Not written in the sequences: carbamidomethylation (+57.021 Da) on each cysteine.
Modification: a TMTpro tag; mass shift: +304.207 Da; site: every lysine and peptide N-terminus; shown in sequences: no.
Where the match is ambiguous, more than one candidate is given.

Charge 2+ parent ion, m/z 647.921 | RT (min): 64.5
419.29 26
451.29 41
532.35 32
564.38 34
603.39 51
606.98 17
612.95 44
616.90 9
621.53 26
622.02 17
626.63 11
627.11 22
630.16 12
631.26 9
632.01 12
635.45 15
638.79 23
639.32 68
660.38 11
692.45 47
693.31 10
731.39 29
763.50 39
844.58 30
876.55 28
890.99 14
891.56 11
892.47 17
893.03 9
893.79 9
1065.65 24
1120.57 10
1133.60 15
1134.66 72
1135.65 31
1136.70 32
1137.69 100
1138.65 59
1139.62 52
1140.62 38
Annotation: 419.29 (b1+) | 451.29 (y1+) | 532.35 (b2+) | 564.38 (y2+) | 603.39 (b3+) | 635.45 (y3+) | 638.79 (parent-H2O++) | 660.38 (b4+) | 692.45 (y4+) | 693.31 (y4+ isotope) | 731.39 (b5+) | 763.50 (y5+) | 844.58 (b6+) | 876.55 (y6+)
Proposed sequence: NLAGALK [99%]
Molecular formula: C46[13C]14H105N11[15N]4O15
Theoretical neutral mass: 1293.8266 Da
Cleavages seen: 6 of 6
Protein: UDP-N-acetylmuramate--L-alanine ligase (murC, A0A291QID5)
Protein positions: 306-312
Measured neutral mass: 1293.827 Da
Order taken from the database: none

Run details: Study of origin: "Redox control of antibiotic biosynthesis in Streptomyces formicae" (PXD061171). Species of origin: Streptomyces formicae. Biomass from SFM agar (5 days, cellophane) lysed in SDS, chloroform/methanol precipitation, trypsin digestion in SDC, TMT16plex labelling, pooled, high-pH reversed-phase fractionation, LC-MS/MS on Orbitrap Eclipse. Sample conditions: material: whole-cell biomass; medium: SFM agar; time: 5 days growth. The digesting enzyme was trypsin. Mass spectrometer Orbitrap Eclipse, fragmentation CID. MS2 resolution: low (0.5 m/z tolerance).